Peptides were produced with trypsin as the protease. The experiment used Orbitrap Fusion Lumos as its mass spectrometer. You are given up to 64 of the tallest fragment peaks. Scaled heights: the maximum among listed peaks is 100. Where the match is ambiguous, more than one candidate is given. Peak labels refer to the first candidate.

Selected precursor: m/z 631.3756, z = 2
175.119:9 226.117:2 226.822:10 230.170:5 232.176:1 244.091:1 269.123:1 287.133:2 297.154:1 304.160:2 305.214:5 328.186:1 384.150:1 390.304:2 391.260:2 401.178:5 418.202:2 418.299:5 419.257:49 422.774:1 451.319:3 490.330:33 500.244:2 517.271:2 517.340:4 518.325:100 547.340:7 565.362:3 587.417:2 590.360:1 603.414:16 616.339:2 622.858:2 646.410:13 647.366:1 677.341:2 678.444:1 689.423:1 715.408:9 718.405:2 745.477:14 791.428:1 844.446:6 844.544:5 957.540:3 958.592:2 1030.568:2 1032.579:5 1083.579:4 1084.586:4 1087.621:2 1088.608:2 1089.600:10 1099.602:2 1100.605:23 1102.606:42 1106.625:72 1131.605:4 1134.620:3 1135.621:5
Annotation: 175.12 [y1], 304.16 [y2], 418.20 [y3], 517.27 [y4], 616.34 [y5], 715.41 [y6], 844.45 [y7], 418.30 [b1], 547.34 [b2], 646.41 [b3], 745.48 [b4], 844.54 [b5], 958.59 [b6], 1087.62 [b7], 287.13 [y2-NH3], 401.18 [y3-NH3], 500.24 [y4-NH3], 390.30 [a1], 622.86 [parent-NH3++], 305.21 [cleaved tag]
Best candidate: [+304.2071]-LEVVVNER (secure, 99%)
Chemical formula: C49[13C]7H97N13[15N]2O17
Calculated monoisotopic mass: 1260.7362 Da
Bond coverage: 7 of 7
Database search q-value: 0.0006